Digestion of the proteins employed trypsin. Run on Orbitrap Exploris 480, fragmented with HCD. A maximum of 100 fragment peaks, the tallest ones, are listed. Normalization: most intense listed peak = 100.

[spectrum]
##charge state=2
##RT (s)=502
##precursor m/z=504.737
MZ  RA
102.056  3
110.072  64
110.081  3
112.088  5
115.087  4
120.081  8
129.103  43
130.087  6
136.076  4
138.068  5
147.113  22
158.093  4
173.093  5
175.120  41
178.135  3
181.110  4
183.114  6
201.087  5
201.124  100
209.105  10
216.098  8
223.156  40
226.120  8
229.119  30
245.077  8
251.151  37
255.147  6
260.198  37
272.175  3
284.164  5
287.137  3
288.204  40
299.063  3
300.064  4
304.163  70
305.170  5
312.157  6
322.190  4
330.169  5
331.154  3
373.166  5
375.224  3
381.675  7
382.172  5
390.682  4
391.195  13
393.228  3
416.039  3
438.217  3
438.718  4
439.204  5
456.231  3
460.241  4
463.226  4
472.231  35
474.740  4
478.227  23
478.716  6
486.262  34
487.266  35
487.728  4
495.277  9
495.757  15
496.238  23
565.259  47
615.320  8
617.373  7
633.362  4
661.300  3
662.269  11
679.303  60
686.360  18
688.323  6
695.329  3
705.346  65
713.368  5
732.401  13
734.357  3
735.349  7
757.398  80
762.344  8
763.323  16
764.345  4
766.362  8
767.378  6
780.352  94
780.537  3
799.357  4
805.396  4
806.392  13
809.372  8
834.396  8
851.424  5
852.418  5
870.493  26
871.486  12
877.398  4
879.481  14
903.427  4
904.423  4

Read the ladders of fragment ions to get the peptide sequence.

Precursor record: m/z 504.737 | charge 2+ | neutral mass 1007.459 Da.

y ions, from the C-terminus, starting at water plus a proton (19.018):
y1 175.120: +156.102 = R
y2 304.163: +129.043 = E
y3 391.195: +87.032 = S
y4 478.227: +87.032 = S
y5 565.259: +87.032 = S
y6 679.303: +114.044 = N
y7 780.352: +101.049 = T
The last y ion falls 228.11 short of MH+, which corresponds to possibly D + L/I, or E + V (order not shown)

For the b series, read from the N-terminus and start from a proton (1.007):
b2 229.119: +228.112 = possibly D + L/I, or E + V, or M + P (order not shown)
b3 330.169: +101.050 = T

Combined: <228.112>TNSSSER. These steps give only the mass of each gap.

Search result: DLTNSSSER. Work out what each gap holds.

Gap 228.112 -> DL (228.111)
Calculated mass 1007.452 Da; observed 1007.459 Da.

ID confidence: confident
Fragment ions: 201.124 [a2+], 780.352 [y7+], 304.163 [y2+], 679.303 [y6+], 565.259 [y5+], 175.120 [y1+], 229.119 [b2+], 478.227 [y4+], 763.323 [y7-NH3+], 391.195 [y3+], 762.344 [y7-H2O+], 381.675 [y7-H2O++], 312.157 [b3-H2O+], 330.169 [b3+], 112.088 [immonium R-NH3], 158.093 [y1-NH3+], 390.682 [y7++], 102.056 [immonium E], 438.217 [y8-H2O++], 287.137 [y2-NH3+]